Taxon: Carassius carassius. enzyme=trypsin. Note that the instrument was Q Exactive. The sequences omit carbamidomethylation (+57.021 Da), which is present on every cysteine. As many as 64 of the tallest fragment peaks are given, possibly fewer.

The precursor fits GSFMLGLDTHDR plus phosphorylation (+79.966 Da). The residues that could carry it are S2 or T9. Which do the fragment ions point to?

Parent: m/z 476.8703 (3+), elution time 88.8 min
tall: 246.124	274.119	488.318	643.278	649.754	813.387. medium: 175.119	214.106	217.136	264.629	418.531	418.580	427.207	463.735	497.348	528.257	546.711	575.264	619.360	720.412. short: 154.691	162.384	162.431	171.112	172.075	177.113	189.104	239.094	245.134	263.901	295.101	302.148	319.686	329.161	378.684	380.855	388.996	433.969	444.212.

S2 carries the modification: GS[Phospho]FMLGLDTHDR. Fits S2, not T9: y4 at 528.257, y5 at 643.278 and y7 at 813.387.

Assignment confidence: near certain
Ions assigned: 171.112 = int(LG) | 175.119 = y1 | 214.106 = y3(2+) | 217.136 = int(ML-CO) | 245.134 = int(ML) | 264.629 = y4(2+) | 274.119 = b3-H3PO4 | 378.684 = y6(2+) | 427.207 = y3 | 444.212 = p-H3PO4(3+) | 463.735 = y8(2+) | 528.257 = y4 | 575.264 = b6-H3PO4 | 643.278 = y5 | 813.387 = y7